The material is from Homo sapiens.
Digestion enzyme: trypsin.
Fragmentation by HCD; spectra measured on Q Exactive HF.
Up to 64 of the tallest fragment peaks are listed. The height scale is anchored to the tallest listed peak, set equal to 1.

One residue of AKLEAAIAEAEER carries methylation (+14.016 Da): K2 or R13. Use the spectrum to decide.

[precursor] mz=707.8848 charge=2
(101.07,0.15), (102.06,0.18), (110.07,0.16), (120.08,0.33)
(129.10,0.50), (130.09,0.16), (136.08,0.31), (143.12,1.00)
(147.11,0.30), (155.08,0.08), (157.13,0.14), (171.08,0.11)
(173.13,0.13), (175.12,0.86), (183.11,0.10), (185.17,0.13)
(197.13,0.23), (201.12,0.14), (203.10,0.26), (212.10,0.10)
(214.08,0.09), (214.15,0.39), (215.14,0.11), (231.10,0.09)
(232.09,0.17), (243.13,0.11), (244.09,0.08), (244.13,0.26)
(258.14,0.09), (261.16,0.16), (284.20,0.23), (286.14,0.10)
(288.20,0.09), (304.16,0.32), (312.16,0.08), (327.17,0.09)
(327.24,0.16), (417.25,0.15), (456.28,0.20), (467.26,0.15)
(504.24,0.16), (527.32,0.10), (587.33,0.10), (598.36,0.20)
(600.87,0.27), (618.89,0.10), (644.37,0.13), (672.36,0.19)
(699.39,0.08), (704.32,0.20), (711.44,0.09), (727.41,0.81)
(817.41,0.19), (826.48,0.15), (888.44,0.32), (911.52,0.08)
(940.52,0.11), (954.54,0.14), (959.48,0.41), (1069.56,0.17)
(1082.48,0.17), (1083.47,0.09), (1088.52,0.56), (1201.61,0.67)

Supporting ion data: y1+ at 175.12, y10+ at 1088.52 and y11+ at 1201.61. Fit: K2, not R13. The peptide is AK[Methyl]LEAAIAEAEER; the site is K2.

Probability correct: 0.90
Annotation: {"102.06": "imm. E", "175.12": "y1+", "197.13": "b2-NH3+", "214.15": "b2+", "304.16": "y2+", "327.24": "b3+", "456.28": "b4+", "504.24": "y4+", "527.32": "b5+", "598.36": "b6+", "672.36": "y12++", "704.32": "y6+", "711.44": "b7+", "817.41": "y7+", "888.44": "y8+", "911.52": "b9+", "959.48": "y9+", "1088.52": "y10+", "1201.61": "y11+"}